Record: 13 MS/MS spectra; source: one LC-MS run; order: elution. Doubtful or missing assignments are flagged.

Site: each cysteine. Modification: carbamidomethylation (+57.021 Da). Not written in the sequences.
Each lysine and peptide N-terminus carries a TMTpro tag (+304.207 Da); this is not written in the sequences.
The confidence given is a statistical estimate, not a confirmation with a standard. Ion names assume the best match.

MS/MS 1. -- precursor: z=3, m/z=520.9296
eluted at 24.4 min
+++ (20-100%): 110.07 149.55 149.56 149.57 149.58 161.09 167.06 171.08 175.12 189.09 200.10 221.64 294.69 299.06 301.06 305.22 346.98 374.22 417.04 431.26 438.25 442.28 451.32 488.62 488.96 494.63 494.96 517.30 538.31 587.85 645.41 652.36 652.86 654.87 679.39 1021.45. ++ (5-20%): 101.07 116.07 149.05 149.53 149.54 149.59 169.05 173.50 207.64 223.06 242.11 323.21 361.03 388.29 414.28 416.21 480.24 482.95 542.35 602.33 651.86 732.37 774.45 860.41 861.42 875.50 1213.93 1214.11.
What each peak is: 442.28 [b1] | 175.12 [y1] | 221.64 [b1^2] | 305.22 [tag ion] | 110.07 [imm(H)] | 374.22 [y3] | 414.28 [a1] | 480.24 [b5^2] | 602.33 [y5] | 101.07 [imm(Q)] | 860.41 [y7]
Candidate sequences:
* HVCEELDAQR (strong)
Chemical formula: C58[13C]7H106N18[15N]2O22S | Cleavages seen: 5 of 9 | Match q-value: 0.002 | Order not fixed by the main ion series: V2-C3, L6-D7, A8-Q9

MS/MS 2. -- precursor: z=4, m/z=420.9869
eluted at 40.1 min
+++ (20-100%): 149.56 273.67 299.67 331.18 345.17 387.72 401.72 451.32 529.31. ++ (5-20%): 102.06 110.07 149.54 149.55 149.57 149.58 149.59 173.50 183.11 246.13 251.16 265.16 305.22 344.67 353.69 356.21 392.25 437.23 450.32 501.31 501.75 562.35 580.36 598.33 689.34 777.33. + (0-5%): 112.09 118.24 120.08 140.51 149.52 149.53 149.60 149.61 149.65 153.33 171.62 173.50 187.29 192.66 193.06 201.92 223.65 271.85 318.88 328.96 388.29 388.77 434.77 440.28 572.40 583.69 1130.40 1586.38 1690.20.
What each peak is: 345.17 [b3^2] | 451.32 [y1] | 529.31 [b2] | 401.72 [b4^2] | 102.06 [imm(E)] | 437.23 [b5^2] | 580.36 [y2] | 265.16 [b2^2] | 305.22 [tag ion] | 392.25 [b1] | 110.07 [imm(H)] | 562.35 [y2-18] | 501.31 [a2] | 689.34 [b3] | 501.75 [b6^2]
Candidate sequences:
* SHCIAEVEK (very strong)
Chemical formula: C60[13C]14H123N15[15N]4O22S | Cleavages seen: 8 of 8 | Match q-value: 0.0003 | Order not fixed by the main ion series: none

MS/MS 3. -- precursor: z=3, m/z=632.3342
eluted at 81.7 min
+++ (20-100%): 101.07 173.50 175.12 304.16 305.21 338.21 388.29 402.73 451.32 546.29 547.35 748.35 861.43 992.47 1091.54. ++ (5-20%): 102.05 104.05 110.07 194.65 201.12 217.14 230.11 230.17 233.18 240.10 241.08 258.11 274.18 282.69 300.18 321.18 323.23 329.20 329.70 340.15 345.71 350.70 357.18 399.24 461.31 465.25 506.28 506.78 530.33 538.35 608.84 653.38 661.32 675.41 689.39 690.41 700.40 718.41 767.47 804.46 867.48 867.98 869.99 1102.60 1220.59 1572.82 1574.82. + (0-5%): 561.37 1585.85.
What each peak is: 1091.54 [b6] | 338.21 [y5^2] | 305.21 [tag ion] | 402.73 [y6^2] | 175.12 [y1] | 110.07 [imm(H)] | 804.46 [y6] | 1220.59 [b7] | 675.41 [y5] | 329.70 [y5-17^2] | 102.05 [imm(E)]
Candidate sequences:
* ETPCWIEIHLHR (very weak)

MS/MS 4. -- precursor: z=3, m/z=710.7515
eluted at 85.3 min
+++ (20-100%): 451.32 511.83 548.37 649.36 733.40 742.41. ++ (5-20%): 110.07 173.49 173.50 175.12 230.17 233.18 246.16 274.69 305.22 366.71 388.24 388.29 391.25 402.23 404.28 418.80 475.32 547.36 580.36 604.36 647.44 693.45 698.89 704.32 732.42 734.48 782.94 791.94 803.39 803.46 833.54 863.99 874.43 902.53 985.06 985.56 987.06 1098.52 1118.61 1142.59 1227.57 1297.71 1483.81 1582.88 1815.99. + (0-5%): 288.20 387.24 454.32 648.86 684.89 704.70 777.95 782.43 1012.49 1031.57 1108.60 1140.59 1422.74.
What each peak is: 548.37 [y2] | 649.36 [b6^2] | 742.41 [b8^2] | 451.32 [y1] | 733.40 [b8-18^2] | 511.83 [b4^2] | 305.22 [tag ion] | 782.94 [b9-18^2] | 698.89 [b7^2] | 734.48 [y4] | 274.69 [y2^2] | 791.94 [b9^2] | 404.28 [b1] | 863.99 [y10^2] | 1483.81 [b8] | 647.44 [y3] | 833.54 [y5] | 1297.71 [b6] | 1582.88 [b9] | 418.80 [b2^2] | 454.32 [b3^2] | 1108.60 [y7]
Candidate sequences:
* VKADCDVSVPK (very strong)
Chemical formula: C75[13C]21H163N17[15N]6O27S | Cleavages seen: 9 of 10 | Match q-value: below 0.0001 | Order not fixed by the main ion series: C5-D6

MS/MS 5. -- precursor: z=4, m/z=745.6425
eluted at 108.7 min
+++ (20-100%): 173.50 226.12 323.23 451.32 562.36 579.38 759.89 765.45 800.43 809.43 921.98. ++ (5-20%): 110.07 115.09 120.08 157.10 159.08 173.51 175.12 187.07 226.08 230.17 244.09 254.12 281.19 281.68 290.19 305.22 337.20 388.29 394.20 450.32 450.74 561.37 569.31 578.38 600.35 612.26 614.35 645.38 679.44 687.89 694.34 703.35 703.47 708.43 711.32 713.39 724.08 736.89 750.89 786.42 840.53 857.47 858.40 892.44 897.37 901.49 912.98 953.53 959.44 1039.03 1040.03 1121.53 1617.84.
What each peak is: 451.32 [y1] | 800.43 [b11-18^2] | 809.43 [b11^2] | 579.38 [y2] | 765.45 [y4] | 921.98 [b13^2] | 226.12 [internal PQ] | 759.89 [b10^2] | 562.36 [y2-17] | 912.98 [b13-18^2] | 305.22 [tag ion] | 120.08 [imm(F)] | 708.43 [y3] | 281.68 [y2-17^2] | 110.07 [imm(H)] | 750.89 [b10-18^2] | 703.35 [b9^2] | 694.34 [b9-18^2] | 1617.84 [b11] | 561.37 [y2-18] | 159.08 [internal TG] | 187.07 [internal GE] | 290.19 [y2^2] | 953.53 [y6] | 569.31 [y8^2]
Candidate sequences:
* ENFCNIHVSLVPQPSSTGEQK (strong)
Chemical formula: C117[13C]14H209N31[15N]4O41S | Cleavages seen: 9 of 20 | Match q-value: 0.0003 | Order not fixed by the main ion series: E1-S9, P12-Q13, P14-S15, S16-T17

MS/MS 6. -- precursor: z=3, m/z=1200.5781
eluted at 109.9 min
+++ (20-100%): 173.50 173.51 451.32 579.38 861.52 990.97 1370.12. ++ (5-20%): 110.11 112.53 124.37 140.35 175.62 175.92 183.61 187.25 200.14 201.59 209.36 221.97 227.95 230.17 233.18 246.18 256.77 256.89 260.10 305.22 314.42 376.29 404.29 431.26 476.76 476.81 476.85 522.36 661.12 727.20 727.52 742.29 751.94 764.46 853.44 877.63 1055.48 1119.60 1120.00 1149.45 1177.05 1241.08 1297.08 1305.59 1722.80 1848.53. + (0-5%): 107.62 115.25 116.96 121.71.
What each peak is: 861.52 [y6] | 990.97 [b14^2] | 451.32 [y1] | 1370.12 [b20^2] | 579.38 [y3] | 404.29 [b1] | 1120.00 [b16^2] | 1305.59 [b19^2] | 431.26 [y6^2] | 853.44 [b12^2] | 522.36 [y2] | 1119.60 [y8] | 1241.08 [b18^2] | 1055.48 [b15^2] | 305.22 [tag ion] | 1297.08 [b19-17^2] | 764.46 [y5] | 376.29 [a1]
Candidate sequences:
* VTEGTIREEQEECDEELEEEPGQGAK (strong)
Chemical formula: C136[13C]14H241N35[15N]4O60S | Cleavages seen: 12 of 25 | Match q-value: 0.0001 | Order not fixed by the main ion series: T2-E12, C13-D14, L17-E18, G22-Q23

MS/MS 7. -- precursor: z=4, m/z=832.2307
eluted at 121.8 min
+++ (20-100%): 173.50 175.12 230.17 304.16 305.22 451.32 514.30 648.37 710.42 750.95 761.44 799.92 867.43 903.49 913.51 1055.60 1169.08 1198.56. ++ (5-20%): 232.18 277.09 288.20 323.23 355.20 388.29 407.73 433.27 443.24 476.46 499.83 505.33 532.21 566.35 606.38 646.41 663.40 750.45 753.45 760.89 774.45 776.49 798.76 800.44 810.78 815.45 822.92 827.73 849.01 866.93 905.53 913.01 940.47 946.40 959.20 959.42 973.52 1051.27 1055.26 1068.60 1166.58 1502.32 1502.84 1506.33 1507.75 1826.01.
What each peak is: 750.95 [b8^2] | 913.51 [y12^2] | 451.32 [y1] | 305.22 [tag ion] | 905.53 [b6] | 827.73 [parent-18^4] | 1068.60 [b7] | 776.49 [b5] | 499.83 [y3^2] | 815.45 [y10^2] | 355.20 [internal PVSA] | 663.40 [b4] | 849.01 [b10^2] | 753.45 [y13^3] | 959.20 [b19^3] | 1826.01 [y12] | 606.38 [b3] | 566.35 [y2] | 505.33 [b2]
Candidate sequences:
* SLTGIEYKPVSATGAEDKDK (very strong)
Chemical formula: C123[13C]28H249N27[15N]8O46 | Cleavages seen: 11 of 19 | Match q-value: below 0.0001 | Order not fixed by the main ion series: S1-L2, P9-V10, S11-D17

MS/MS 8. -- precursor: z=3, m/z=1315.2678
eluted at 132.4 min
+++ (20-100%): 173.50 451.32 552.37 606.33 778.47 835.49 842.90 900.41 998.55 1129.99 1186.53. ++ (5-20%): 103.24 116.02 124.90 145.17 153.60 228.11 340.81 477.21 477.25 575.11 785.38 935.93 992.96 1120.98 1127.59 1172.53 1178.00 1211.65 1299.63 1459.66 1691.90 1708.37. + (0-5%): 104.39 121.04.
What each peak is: 835.49 [y5] | 1129.99 [b15^2] | 778.47 [y4] | 900.41 [b11^2] | 451.32 [y1] | 998.55 [y6] | 606.33 [b5^2] | 842.90 [b10^2] | 1186.53 [b16^2] | 552.37 [y2] | 1299.63 [y9] | 1120.98 [b15-18^2] | 1459.66 [y10] | 992.96 [b13^2] | 1127.59 [y7] | 935.93 [b12^2] | 785.38 [b9^2] | 1211.65 [b5]
Candidate sequences:
* DKEDDGGEDDDANCNLICGDEYGPETK (very strong)
Chemical formula: C143[13C]21H254N36[15N]6O65S2 | Cleavages seen: 16 of 26 | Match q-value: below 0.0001 | Order not fixed by the main ion series: D1-D5, G6-D9, C14-N15, G19-D20, P24-E25

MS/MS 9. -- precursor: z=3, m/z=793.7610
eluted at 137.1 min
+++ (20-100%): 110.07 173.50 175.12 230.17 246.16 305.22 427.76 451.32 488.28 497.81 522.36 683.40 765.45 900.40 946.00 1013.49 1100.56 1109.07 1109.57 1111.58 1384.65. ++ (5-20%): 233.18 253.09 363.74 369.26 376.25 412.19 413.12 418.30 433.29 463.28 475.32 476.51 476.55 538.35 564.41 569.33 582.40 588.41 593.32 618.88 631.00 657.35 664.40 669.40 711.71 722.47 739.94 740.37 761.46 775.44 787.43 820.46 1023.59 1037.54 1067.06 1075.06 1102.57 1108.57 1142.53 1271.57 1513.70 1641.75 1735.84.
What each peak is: 488.28 [y4] | 246.16 [y2] | 683.40 [b6^2] | 175.12 [y1] | 946.00 [b10^2] | 900.40 [y7] | 1013.49 [y8] | 305.22 [tag ion] | 110.07 [imm(H)] | 497.81 [b3^2] | 1384.65 [y11] | 618.88 [b5^2] | 1142.53 [y9] | 740.37 [y6] | 1271.57 [y10] | 433.29 [b2^2] | 739.94 [b7^2] | 1513.70 [y12] | 369.26 [b1^2] | 1067.06 [b12^2] | 1641.75 [y13] | 787.43 [parent-18^3] | 413.12 [internal CHD]
Candidate sequences:
* KQELEEICHDLEAR via the M+1 peak (strong)
Chemical formula: C89[13C]14H170N24[15N]4O33S | Cleavages seen: 11 of 13 | Order not fixed by the main ion series: H9-D10, L11-E12

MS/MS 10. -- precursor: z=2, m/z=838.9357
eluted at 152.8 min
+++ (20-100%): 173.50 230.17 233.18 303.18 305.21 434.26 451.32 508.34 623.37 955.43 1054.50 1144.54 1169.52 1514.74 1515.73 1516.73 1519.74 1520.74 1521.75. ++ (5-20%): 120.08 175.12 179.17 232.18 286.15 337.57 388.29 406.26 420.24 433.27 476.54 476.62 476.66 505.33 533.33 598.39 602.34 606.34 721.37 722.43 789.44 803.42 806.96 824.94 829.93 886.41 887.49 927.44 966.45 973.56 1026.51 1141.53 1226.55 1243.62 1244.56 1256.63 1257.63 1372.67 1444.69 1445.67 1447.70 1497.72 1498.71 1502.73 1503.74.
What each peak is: 1169.52 [b8] | 508.34 [y2] | 434.26 [b1] | 451.32 [y1] | 623.37 [y3] | 1054.50 [b7] | 305.21 [tag ion] | 1144.54 [y8] | 1026.51 [a7] | 533.33 [b2] | 1243.62 [y9] | 406.26 [a1] | 829.93 [parent-18^2] | 606.34 [y3-17] | 1226.55 [b9] | 505.33 [a2] | 1141.53 [a8]
Candidate sequences:
* EVGGYDEDGK (weak)
* EGVGYDEDGK (very weak)

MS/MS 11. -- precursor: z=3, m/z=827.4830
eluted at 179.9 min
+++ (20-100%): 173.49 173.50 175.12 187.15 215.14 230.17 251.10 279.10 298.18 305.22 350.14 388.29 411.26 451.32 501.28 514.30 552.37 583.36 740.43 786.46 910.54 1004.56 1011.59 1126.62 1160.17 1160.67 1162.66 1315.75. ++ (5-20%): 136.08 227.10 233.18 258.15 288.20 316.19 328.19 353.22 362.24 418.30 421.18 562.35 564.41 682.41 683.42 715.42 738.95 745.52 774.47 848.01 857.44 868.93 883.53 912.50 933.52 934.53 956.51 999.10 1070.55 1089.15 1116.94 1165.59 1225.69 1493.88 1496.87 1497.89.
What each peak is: 305.22 [tag ion] | 1315.75 [y13] | 1004.56 [y10] | 583.36 [b5^2] | 501.28 [y5] | 786.46 [y8] | 175.12 [y1] | 738.95 [b8^2] | 682.41 [b7^2] | 353.22 [internal IPAA] | 774.47 [b9^2] | 715.42 [y7] | 883.53 [b11^2] | 933.52 [y9] | 362.24 [b1] | 848.01 [b10^2]
Candidate sequences:
* GLEEKPTIAFATIPAASR (very strong)
Chemical formula: C100[13C]14H188N24[15N]4O32 | Cleavages seen: 9 of 17 | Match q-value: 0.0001 | Order not fixed by the main ion series: L2-K5, P6-T7, T12-I13, P14-S17

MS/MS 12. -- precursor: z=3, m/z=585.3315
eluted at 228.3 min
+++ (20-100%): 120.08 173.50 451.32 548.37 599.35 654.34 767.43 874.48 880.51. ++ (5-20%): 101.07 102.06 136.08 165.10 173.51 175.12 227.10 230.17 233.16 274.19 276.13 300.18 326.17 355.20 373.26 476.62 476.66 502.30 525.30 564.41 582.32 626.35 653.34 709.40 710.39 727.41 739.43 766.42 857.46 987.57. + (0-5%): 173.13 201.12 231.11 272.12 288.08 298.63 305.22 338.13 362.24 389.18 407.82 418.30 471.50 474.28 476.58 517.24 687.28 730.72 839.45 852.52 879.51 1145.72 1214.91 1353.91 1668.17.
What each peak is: 654.34 [b3] | 599.35 [y5] | 767.43 [b4] | 120.08 [imm(F)] | 874.48 [y7] | 880.51 [b5] | 727.41 [y6] | 175.12 [y1] | 326.17 [internal PEV] | 525.30 [b2] | 739.43 [a4] | 710.39 [y6-17] | 373.26 [y3] | 300.18 [y5^2] | 626.35 [a3] | 987.57 [y8] | 227.10 [internal PE] | 355.20 [y6-18^2] | 502.30 [y4] | 276.13 [internal FQ] | 274.19 [y2] | 136.08 [imm(Y)] | 857.46 [y7-17] | 101.07 [imm(Q)] | 102.06 [imm(E)] | 709.40 [y6-18] | 582.32 [y5-17] | 852.52 [a5] | 362.24 [b1] | 305.22 [tag ion]
Candidate sequences:
* GYELLFQPEVVR (very strong)
Chemical formula: C76[13C]7H129N17[15N]2O22 | Cleavages seen: 11 of 11 | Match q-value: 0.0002 | Order not fixed by the main ion series: none

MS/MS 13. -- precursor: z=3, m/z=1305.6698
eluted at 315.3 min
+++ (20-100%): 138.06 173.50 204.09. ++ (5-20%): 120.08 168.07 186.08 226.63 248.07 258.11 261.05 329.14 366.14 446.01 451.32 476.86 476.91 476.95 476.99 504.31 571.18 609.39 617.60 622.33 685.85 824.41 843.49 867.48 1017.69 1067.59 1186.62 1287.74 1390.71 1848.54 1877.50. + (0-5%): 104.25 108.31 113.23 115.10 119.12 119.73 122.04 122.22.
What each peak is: 504.31 [b2] | 867.48 [y5] | 451.32 [y1] | 1067.59 [y7] | 1390.71 [b10] | 1186.62 [b8] | 843.49 [b5] | 609.39 [y3] | 120.08 [imm(F)]
Candidate sequences:
* AQPLEDLDGFQELFQTPAGANDSVTVEESAK (strong)
Chemical formula: C159[13C]14H270N38[15N]4O60 | Cleavages seen: 8 of 30 | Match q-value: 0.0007 | Order not fixed by the main ion series: A1-Q2, P3-E5, D6-D8, G9-F10, Q11-V24, T25-V26, S29-A30

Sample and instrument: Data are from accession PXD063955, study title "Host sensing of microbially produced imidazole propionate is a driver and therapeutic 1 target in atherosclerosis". Biological source: Mus musculus. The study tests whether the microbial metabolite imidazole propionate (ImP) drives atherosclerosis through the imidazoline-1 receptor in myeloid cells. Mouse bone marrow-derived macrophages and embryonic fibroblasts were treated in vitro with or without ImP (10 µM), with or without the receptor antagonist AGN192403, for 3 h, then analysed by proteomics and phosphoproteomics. Proteins were subjected to digestion with trypsin. Mass spectrometer: Orbitrap Fusion. Fragmentation method: HCD.